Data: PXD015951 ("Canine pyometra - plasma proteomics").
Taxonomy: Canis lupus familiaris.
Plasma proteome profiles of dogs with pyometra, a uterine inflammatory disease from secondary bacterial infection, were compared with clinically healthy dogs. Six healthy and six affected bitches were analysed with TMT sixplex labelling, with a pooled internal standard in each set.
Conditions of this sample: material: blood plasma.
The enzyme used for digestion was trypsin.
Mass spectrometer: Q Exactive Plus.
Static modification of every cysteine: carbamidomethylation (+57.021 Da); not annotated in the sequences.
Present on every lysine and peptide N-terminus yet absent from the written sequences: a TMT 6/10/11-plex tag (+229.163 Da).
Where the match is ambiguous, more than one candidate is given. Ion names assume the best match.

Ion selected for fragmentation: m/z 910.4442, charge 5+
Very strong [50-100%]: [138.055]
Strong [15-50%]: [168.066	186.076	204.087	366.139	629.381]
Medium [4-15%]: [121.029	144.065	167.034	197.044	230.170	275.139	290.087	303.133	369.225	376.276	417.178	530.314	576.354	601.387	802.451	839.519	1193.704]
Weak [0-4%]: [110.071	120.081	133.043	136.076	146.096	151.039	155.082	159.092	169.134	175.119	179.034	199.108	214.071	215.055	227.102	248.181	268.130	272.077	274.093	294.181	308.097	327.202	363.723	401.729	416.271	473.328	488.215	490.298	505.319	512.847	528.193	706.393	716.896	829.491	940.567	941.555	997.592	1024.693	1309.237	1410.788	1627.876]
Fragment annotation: -
Top candidate: unidentified
Observed mass: 4547.185 Da